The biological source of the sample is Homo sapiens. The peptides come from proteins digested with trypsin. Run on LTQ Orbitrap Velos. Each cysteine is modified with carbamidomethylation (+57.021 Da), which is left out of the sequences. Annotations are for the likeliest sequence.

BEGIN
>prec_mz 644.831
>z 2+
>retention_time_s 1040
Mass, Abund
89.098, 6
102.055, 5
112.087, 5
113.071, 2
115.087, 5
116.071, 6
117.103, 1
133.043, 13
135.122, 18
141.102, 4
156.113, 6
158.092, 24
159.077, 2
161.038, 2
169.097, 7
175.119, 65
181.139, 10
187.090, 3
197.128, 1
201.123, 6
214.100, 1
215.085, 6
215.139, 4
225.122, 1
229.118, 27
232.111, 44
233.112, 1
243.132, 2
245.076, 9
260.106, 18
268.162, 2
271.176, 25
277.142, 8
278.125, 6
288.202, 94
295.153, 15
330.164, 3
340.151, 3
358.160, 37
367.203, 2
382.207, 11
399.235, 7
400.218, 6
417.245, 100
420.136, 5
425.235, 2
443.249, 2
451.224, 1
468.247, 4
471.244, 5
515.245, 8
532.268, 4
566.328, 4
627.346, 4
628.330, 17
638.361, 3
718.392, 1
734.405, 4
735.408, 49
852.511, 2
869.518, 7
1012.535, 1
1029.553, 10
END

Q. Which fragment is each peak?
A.
m/z 181.139: y1
m/z 367.203: y3
m/z 468.247: y4
m/z 638.361: y6
m/z 735.408: y7
m/z 869.518: y8
m/z 1029.553: y9
m/z 260.106: b2
m/z 420.136: b3
m/z 451.224: y4-NH3
m/z 1012.535: y9-NH3
m/z 133.043: a1
m/z 232.111: a2
m/z 102.055: E immonium

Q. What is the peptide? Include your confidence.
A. CVCK[+6.0201]PAVTGER[+6.0201] 99%

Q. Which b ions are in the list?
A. b2 and b3.

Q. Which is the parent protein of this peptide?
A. Laminin subunit gamma-2 (LAMC2, Q13753), residues 155 to 165.

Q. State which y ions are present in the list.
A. y1, y3, y4, y6, y7, y8 and y9.